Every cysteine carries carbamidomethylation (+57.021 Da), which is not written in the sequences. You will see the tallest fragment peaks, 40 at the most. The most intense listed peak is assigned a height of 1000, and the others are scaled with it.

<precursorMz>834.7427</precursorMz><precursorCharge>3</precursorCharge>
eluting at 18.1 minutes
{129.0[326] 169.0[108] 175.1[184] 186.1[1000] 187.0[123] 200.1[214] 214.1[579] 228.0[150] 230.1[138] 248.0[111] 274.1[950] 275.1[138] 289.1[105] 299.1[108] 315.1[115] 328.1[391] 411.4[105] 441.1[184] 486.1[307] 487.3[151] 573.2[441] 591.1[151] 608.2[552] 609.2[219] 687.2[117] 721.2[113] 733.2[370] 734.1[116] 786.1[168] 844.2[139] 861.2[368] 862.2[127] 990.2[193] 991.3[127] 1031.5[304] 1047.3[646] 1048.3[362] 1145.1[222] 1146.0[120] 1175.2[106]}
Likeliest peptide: NVNISCKPLTVTQGEQCSPDVR
ID confidence: 99%
Modified residues: only the fixed ones | Molecular formula: C102H172N32O37S2 | Theoretical neutral mass: 2501.2003 Da | Share of listed intensity explained: 68% | Cleavages seen: 12 of 21 | Protein match: Without children, isoform B (woc, A8JRE3)
Peak assignments:
175.1,y1
274.1,y2
486.1,y4
573.2,y5
733.2,y6
861.2,y7
990.2,y8
1047.3,y9
1175.2,y10
1031.5,y18²⁺
1145.1,y20²⁺
214.1,b2
328.1,b3
441.1,b4
186.1,a2
844.2,y15²⁺ or y7-NH3
734.1,y6 13C
862.2,y7 13C
991.3,y8 13C
1048.3,y9 13C

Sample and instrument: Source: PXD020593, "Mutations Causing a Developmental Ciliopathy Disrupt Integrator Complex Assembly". Species listed for the study: Drosophila melanogaster and Homo sapiens. Sample details: strain: S2. Proteins were subjected to digestion with trypsin. Mass spectrometer used: Orbitrap Fusion. MS2 resolution: low (0.5 m/z tolerance).